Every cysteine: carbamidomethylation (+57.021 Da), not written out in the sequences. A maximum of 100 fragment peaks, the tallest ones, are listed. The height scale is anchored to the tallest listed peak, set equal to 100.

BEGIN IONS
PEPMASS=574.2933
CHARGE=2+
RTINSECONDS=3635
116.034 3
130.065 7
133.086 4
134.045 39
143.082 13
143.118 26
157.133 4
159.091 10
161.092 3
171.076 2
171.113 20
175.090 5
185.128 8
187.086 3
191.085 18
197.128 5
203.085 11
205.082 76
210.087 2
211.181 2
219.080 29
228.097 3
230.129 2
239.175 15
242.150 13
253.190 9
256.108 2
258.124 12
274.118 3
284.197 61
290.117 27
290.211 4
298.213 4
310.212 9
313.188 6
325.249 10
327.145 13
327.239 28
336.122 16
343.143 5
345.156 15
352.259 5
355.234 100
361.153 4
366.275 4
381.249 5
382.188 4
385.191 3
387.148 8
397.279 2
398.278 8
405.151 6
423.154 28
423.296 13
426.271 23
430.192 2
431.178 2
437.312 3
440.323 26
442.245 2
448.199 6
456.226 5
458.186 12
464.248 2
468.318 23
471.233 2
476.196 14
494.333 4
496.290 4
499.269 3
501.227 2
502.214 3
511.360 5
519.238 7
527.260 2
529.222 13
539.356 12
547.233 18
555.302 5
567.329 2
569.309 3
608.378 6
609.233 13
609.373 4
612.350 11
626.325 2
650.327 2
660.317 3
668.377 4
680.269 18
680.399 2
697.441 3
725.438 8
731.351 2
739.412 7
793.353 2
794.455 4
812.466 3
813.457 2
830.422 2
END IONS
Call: GILAIAWSMAD [99%]
Error: -2.0 ppm
Share of listed intensity explained: 67%
Organism: Homo sapiens
Measured neutral mass: 1146.572 Da
Fragment ions: 116.034 is y1-H2O, 134.045 is y1, 143.118 is a2, 157.133 is LA-CO internal, 159.091 is immonium W, 171.113 is b2, 175.090 is MA-CO internal, 185.128 is LA internal, 191.085 is SM-CO internal, 203.085 is MA internal, 205.082 is y2, 219.080 is SM internal, 230.129 is AW-CO internal, 256.108 is WS-H2O internal, 258.124 is AW internal, 274.118 is WS internal, 284.197 is b3, 290.117 is SMA internal, 298.213 is ILA internal, 327.145 is AWS-H2O internal, 327.239 is a4, 336.122 is y3, 345.156 is AWS internal, 355.234 is b4, 423.154 is y4, 440.323 is a5, 442.245 is AIAW internal, 468.318 is b5, 476.196 is AWSM internal, 511.360 is a6, 539.356 is b6, 609.233 is y5, 680.269 is y6, 697.441 is a7, 725.438 is b7, 793.353 is y7, 794.455 is b8-H2O, 812.466 is b8

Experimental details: The analysed material came from Homo sapiens. For these spectra the fragmentation method was HCD.